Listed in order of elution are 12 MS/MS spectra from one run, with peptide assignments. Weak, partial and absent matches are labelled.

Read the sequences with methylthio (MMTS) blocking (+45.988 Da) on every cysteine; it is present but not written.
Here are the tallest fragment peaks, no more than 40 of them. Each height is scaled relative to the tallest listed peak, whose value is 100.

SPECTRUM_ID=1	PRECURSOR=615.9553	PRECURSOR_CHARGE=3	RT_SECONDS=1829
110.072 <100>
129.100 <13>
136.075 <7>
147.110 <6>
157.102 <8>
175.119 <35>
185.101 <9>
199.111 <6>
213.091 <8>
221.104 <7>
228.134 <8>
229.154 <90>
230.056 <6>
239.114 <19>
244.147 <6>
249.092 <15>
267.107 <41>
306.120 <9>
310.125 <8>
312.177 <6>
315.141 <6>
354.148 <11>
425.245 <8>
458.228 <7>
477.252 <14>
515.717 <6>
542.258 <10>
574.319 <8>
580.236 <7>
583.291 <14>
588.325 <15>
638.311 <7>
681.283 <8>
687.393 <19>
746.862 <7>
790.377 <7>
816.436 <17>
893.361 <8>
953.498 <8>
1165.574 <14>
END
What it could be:
* HESPTEPDHEVYLHR (firm)
Calculated mass: 1844.8442 Da; Source protein: RNA helicase (KY290_005737, A0ABQ7WH28); Organism: Solanum tuberosum
Interpreted peaks:
* 110.072 = immonium H
* 136.075 = immonium Y
* 175.119 = y1
* 239.114 = a2
* 267.107 = b2
* 312.177 = y2
* 477.252 = y7^2
* 515.717 = b9^2
* 580.236 = b10^2
* 583.291 = y9^2
* 588.325 = y4
* 681.283 = b6
* 687.393 = y5
* 746.862 = y12^2
* 790.377 = y13^2
* 816.436 = y6
* 893.361 = b8
* 953.498 = y7
* 1165.574 = y9

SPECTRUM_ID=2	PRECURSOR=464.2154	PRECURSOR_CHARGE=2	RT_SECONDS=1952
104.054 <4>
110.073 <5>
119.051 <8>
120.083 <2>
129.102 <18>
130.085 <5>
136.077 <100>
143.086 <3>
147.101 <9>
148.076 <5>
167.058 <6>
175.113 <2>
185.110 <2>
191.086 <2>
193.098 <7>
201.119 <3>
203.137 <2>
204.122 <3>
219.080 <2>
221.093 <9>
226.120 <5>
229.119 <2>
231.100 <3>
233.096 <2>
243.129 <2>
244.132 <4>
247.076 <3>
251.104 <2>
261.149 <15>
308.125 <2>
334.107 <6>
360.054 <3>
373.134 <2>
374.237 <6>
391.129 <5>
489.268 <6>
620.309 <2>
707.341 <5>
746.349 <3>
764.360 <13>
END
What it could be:
* YGSMDLNK (firm)
Calculated mass: 926.4168 Da
Interpreted peaks:
* 104.054 = immonium M
* 129.102 = y1-H2O
* 130.085 = y1-NH3
* 136.077 = immonium Y
* 191.086 = int(SM-CO)
* 193.098 = a2
* 219.080 = int(SM)
* 221.093 = b2
* 229.119 = int(DL)
* 244.132 = y2-NH3
* 247.076 = int(MD)
* 308.125 = b3
* 334.107 = int(SMD)
* 374.237 = y3
* 391.129 = int(GSMD)
* 489.268 = y4
* 620.309 = y5
* 707.341 = y6
* 746.349 = y7-H2O
* 764.360 = y7

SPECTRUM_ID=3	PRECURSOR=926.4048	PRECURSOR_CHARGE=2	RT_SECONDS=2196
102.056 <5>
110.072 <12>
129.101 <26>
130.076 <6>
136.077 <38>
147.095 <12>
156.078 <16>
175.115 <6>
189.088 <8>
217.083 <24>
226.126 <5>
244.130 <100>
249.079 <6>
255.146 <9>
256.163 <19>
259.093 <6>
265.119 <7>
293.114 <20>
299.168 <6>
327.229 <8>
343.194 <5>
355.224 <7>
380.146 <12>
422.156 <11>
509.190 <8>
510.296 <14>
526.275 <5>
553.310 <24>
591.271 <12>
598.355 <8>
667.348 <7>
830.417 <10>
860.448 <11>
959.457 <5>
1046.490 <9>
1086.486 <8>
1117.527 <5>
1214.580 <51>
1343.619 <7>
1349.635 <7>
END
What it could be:
* SEYEEPASEYGSGYRK (firm)
Calculated mass: 1850.7959 Da
Interpreted peaks:
* 102.056 = immonium E
* 129.101 = y1-H2O
* 136.077 = immonium Y
* 189.088 = a2
* 217.083 = b2
* 380.146 = b3
* 422.156 = int(EYE)
* 509.190 = b4
* 667.348 = y6
* 830.417 = y7
* 959.457 = y8
* 1046.490 = y9
* 1117.527 = y10
* 1214.580 = y11
* 1343.619 = y12

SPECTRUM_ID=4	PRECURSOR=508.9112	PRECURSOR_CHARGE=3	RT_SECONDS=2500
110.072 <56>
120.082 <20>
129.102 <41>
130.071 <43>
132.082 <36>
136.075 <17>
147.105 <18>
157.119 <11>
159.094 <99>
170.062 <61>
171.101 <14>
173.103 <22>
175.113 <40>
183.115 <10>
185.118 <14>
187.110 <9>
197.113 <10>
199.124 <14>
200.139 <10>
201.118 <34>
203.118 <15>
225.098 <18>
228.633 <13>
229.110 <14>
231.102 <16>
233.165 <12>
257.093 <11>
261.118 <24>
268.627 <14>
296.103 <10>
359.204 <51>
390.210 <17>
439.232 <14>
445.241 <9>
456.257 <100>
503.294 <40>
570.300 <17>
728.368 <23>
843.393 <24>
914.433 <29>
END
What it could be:
* WSLSHADGTNPPSR (good)
Calculated mass: 1523.7117 Da; Source protein: TOG domain-containing protein (KY290_035709, A0ABQ7TQW2); Organism: Solanum tuberosum
Interpreted peaks:
* 110.072 = immonium H
* 159.094 = immonium W
* 171.101 = y3-H2O^2
* 225.098 = int(SH)
* 228.633 = y4^2
* 359.204 = y3
* 439.232 = y4-NH3
* 456.257 = y4
* 570.300 = y5
* 728.368 = y7
* 843.393 = y8
* 914.433 = y9

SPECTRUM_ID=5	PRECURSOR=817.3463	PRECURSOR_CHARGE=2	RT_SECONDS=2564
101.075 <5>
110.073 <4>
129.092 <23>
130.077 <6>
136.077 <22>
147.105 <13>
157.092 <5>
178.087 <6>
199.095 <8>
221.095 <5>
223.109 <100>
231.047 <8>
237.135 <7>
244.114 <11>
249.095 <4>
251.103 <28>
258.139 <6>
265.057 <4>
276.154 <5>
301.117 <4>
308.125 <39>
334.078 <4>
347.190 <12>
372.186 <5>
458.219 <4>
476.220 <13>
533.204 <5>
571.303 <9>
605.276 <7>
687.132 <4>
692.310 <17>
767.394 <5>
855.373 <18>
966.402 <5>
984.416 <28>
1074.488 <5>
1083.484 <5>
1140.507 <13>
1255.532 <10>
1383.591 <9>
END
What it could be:
* SYGADGVEYSEEAEK (firm)
Calculated mass: 1632.6791 Da; Source protein: Formate--tetrahydrofolate ligase (LOC102587729, M1D576); Organism: Solanum tuberosum
Interpreted peaks:
* 136.077 = immonium Y
* 223.109 = a2
* 251.103 = b2
* 276.154 = y2
* 301.117 = int(GADG)
* 308.125 = b3
* 347.190 = y3
* 533.204 = b6-H2O
* 605.276 = y5
* 692.310 = y6
* 855.373 = y7
* 966.402 = y8-H2O
* 984.416 = y8
* 1083.484 = y9
* 1140.507 = y10
* 1255.532 = y11
* 1383.591 = y13

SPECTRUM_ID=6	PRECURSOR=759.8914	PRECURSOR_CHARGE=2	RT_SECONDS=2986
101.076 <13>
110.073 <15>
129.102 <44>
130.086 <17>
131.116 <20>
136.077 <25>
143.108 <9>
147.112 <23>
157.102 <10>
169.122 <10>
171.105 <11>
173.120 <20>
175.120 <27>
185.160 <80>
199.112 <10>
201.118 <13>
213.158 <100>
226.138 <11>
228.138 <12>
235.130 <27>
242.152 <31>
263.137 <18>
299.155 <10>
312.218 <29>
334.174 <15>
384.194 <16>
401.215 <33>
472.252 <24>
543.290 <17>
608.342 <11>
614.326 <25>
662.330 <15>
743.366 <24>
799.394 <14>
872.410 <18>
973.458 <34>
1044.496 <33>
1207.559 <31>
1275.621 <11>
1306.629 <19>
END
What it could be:
* VIVYATEEAAAPER (firm)
Calculated mass: 1517.7726 Da; Source protein: Small ribosomal subunit protein uS5 (KY290_021960, A0ABQ7V545); Organism: Solanum tuberosum
Interpreted peaks:
* 136.077 = immonium Y
* 175.120 = y1
* 213.158 = b2
* 263.137 = int(VY)
* 334.174 = int(VYA)
* 401.215 = y3
* 472.252 = y4
* 543.290 = y5
* 614.326 = y6
* 743.366 = y7
* 872.410 = y8
* 973.458 = y9
* 1044.496 = y10
* 1207.559 = y11
* 1306.629 = y12

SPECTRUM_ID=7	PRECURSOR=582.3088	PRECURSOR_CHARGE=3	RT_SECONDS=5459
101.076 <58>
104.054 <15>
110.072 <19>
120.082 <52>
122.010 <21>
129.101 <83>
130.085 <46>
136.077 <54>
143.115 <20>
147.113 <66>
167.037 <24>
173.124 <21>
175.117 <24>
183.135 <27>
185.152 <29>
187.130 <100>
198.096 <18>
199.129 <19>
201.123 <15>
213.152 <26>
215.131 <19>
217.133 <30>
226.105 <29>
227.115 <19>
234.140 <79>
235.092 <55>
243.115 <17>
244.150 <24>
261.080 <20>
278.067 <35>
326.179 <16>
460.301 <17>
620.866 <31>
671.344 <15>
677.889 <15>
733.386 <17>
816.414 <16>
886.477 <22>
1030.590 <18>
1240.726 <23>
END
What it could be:
* ICQNPIALRDDLLSK (good)
Calculated mass: 1743.9012 Da; Source protein: Protein yippee-like (KY290_018289, A0ABQ7VFI6); Organism: Solanum tuberosum
Interpreted peaks:
* 129.101 = y1-H2O
* 130.085 = y1-NH3
* 147.113 = y1
* 235.092 = a2
* 620.866 = y11^2
* 677.889 = y12^2
* 816.414 = y14^2
* 1030.590 = y9
* 1240.726 = y11

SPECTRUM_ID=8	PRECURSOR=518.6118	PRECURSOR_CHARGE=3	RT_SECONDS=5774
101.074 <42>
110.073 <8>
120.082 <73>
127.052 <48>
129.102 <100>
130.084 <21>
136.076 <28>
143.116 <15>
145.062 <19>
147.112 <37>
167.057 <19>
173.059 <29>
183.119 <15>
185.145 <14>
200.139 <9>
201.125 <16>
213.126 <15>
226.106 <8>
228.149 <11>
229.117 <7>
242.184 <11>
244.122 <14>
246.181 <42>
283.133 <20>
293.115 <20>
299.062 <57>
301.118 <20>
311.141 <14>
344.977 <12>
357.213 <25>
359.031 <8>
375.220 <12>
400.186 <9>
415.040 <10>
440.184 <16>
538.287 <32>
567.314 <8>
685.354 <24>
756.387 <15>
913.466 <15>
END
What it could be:
* GDQVLKDIFYEVK (firm)
Calculated mass: 1552.8137 Da
Interpreted peaks:
* 120.082 = immonium F
* 129.102 = y1-H2O
* 130.084 = y1-NH3
* 136.076 = immonium Y
* 145.062 = a2
* 147.112 = y1
* 173.059 = b2
* 201.125 = int(DI-CO)
* 229.117 = int(DI)
* 242.184 = int(LK)
* 246.181 = y2
* 293.115 = int(YE)
* 301.118 = b3
* 311.141 = int(FY)
* 357.213 = y3-H2O
* 375.220 = y3
* 400.186 = b4
* 440.184 = int(FYE)
* 538.287 = y4
* 685.354 = y5
* 756.387 = b7
* 913.466 = y7

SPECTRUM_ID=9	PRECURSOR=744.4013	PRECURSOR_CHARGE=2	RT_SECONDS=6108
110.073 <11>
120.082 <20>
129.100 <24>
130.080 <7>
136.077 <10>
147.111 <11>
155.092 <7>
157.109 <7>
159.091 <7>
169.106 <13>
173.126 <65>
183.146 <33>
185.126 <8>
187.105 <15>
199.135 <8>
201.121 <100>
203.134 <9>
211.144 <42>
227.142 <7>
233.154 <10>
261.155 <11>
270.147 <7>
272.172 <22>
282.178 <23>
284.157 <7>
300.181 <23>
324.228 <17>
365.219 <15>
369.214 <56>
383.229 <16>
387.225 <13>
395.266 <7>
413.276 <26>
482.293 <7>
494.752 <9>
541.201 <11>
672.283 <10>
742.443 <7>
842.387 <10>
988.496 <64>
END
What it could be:
* TVVSIPCGPSALAVK (good)
Calculated mass: 1486.7888 Da
Interpreted peaks:
* 129.100 = y1-H2O
* 147.111 = y1
* 173.126 = a2
* 201.121 = b2
* 211.144 = int(IP)
* 282.178 = b3-H2O
* 369.214 = b4-H2O
* 387.225 = b4
* 413.276 = y4-NH3
* 482.293 = b5-H2O
* 494.752 = y10^2
* 742.443 = y8
* 988.496 = y10

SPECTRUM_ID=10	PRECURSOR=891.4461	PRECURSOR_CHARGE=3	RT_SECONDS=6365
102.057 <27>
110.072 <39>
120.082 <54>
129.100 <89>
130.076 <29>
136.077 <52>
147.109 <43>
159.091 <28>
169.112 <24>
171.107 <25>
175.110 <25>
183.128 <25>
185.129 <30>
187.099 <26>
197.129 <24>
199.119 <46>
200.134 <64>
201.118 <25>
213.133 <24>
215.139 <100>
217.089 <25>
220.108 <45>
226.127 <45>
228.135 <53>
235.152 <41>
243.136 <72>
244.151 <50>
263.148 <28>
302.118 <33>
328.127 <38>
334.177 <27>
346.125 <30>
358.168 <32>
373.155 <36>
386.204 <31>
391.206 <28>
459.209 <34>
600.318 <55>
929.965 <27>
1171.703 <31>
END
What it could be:
* LEDTELIYGIIVDKDMSHPQMPK (tentative)
Interpreted peaks:
* 102.057 = immonium E
* 110.072 = immonium H
* 136.077 = immonium Y
* 215.139 = a2
* 243.136 = b2
* 334.177 = int(IYG)
* 346.125 = int(EDT)
* 459.209 = b4
* 600.318 = y5
* 929.965 = y16^2

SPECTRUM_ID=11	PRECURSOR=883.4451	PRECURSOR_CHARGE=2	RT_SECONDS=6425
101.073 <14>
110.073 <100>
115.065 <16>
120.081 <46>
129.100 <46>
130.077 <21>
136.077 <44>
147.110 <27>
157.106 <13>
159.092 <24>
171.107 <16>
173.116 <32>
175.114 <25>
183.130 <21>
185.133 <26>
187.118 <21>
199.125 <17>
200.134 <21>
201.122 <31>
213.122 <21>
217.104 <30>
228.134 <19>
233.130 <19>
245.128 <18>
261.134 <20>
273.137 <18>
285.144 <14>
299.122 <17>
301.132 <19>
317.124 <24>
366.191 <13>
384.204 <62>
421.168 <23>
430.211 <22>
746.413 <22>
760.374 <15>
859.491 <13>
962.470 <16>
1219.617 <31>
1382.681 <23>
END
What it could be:
* VFHYGSISLIVEPCR (good)
Calculated mass: 1764.8691 Da
Interpreted peaks:
* 110.073 = immonium H
* 120.081 = immonium F
* 136.077 = immonium Y
* 366.191 = b3-H2O
* 384.204 = b3
* 421.168 = y3
* 760.374 = y13^2
* 1219.617 = y11
* 1382.681 = y12

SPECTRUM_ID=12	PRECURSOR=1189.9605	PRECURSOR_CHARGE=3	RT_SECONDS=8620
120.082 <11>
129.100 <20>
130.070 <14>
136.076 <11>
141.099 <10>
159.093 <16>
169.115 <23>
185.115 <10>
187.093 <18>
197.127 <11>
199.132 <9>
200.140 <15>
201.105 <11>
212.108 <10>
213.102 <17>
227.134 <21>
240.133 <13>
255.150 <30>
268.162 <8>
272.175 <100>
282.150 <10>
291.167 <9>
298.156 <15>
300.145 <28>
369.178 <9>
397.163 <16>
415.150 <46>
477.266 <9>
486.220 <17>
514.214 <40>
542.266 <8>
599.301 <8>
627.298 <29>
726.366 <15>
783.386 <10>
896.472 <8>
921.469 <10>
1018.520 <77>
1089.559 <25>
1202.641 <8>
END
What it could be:
* WIPDSDVIVGIIEEKYPNPSLIAPPEFASVGSK (tentative)
Interpreted peaks:
* 120.082 = immonium F
* 136.076 = immonium Y
* 159.093 = immonium W
* 272.175 = a2
* 291.167 = y3
* 477.266 = y5
* 514.214 = int(PDSDV)
* 627.298 = int(PDSDVI)
* 921.469 = y9
* 1018.520 = y10
* 1089.559 = y11
* 1202.641 = y12

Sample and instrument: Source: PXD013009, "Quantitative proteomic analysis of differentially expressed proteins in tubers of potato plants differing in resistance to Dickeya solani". The analysed material came from Solanum tuberosum. Conditions of this sample: material: tuber tissue. The proteins were cleaved with trypsin. The peptides were measured on Q Exactive.